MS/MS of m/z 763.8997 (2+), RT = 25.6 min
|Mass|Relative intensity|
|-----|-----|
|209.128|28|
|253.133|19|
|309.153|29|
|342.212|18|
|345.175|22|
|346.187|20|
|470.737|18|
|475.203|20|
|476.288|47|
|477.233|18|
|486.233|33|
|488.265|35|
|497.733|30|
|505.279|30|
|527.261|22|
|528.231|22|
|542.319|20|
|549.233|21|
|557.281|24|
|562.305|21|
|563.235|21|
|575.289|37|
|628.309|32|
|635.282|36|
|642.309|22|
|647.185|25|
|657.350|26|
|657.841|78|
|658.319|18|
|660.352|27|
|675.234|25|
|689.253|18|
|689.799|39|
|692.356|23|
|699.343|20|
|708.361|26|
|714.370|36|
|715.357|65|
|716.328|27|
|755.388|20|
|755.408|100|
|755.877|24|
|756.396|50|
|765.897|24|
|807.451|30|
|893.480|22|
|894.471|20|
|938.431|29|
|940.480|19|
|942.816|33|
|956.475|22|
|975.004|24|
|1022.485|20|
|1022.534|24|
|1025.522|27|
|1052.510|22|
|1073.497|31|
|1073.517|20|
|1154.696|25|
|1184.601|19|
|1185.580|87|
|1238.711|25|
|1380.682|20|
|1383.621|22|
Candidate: VNKYESSMIIQSK
Probability correct: 0.99
Modified residues: none | Theoretical neutral mass: 1525.7810 Da | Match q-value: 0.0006 | Residues whose order the peaks leave open: S6-I9, I10-S12
Fragment annotation: 342.212 b3+ | 345.175 y3-NH3+ | 505.279 b4+ | 657.350 y11++ | 714.370 y12++ | 755.388 prec-NH3++ | 893.480 y8+ | 1022.534 y9+ | 1052.510 b9+ | 1185.580 y10+ | 1380.682 b12+

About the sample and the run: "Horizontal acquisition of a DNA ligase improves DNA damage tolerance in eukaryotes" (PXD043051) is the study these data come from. The sample was obtained from Adineta vaga. Experimental condition: material: whole animal soluble protein extract. Cleavage enzyme: trypsin. These spectra were measured on timsTOF Pro.